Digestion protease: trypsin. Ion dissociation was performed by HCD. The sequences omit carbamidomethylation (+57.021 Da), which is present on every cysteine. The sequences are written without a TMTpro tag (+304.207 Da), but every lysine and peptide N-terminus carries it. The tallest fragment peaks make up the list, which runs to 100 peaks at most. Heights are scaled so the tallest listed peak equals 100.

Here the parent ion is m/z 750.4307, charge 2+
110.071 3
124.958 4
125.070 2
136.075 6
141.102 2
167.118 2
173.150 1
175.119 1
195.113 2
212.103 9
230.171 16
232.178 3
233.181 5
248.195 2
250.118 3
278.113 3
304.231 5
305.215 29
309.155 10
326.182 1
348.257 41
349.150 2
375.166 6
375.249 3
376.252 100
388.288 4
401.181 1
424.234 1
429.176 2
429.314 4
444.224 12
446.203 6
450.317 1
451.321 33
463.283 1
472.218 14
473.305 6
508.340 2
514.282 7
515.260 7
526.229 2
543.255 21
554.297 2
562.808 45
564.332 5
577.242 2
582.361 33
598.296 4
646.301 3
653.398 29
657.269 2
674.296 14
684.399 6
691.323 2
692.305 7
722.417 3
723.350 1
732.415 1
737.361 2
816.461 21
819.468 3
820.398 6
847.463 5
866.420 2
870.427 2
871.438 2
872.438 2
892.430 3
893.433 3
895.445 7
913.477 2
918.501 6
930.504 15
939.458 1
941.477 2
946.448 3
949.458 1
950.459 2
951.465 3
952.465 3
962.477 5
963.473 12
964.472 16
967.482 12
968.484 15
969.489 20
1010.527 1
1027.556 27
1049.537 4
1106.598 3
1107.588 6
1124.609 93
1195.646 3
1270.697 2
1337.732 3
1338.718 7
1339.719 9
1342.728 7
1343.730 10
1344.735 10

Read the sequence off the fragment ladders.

Neutral precursor mass: 1498.847 Da, from m/z 750.4307 at charge 2+.

y series, reading in from the C-terminus, initial value water plus a proton (19.018):
y1 451.321: +432.303 = K(+304.21)
y2 582.361: +131.040 = M
y3 653.398: +71.037 = A
y4 816.461: +163.063 = Y
y5 930.504: +114.043 = N
y6 1027.556: +97.052 = P
y7 1124.609: +97.053 = P
Subtract the last y ion from the whole peptide (MH+): 375.25 = A with the terminal +304.21

Take a proton (1.007) as the start and read the b series from the N-terminus:
b1 376.252: +375.245 = A with the terminal +304.21
b2 473.305: +97.053 = P
b4 684.399: +211.094 = a gap (could be N + P, in either order)
b5 847.463: +163.064 = Y
b6 918.501: +71.038 = A
b7 1049.537: +131.036 = M
Final b -> MH+ less water: 432.31 = K(+304.21)

Match = APPNYAMK, mass (calc.) = 1498.846 Da.

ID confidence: 0.99
Peak labels: 451.321 (y1), 582.361 (y2), 653.398 (y3), 816.461 (y4), 930.504 (y5), 1027.556 (y6), 514.282 (y6++), 1124.609 (y7), 562.808 (y7++), 376.252 (b1), 473.305 (b2), 684.399 (b4), 847.463 (b5), 918.501 (b6), 1049.537 (b7), 913.477 (y5-NH3), 1010.527 (y6-NH3), 1107.588 (y7-NH3), 554.297 (y7-NH3++), 348.257 (a1), 819.468 (a5), 167.118 (PP-CO internal), 195.113 (PP internal), 212.103 (PN internal), 250.118 (NY-CO internal), 278.113 (NY internal), 309.155 (PPN internal), 349.150 (NYA internal), 375.166 (PNY internal), 446.203 (PNYA internal), 472.218 (PPNY internal), 543.255 (PPNYA internal), 577.242 (PNYAM internal), 674.296 (PPNYAM internal), 136.075 (immonium Y), 305.215 (cleaved tag)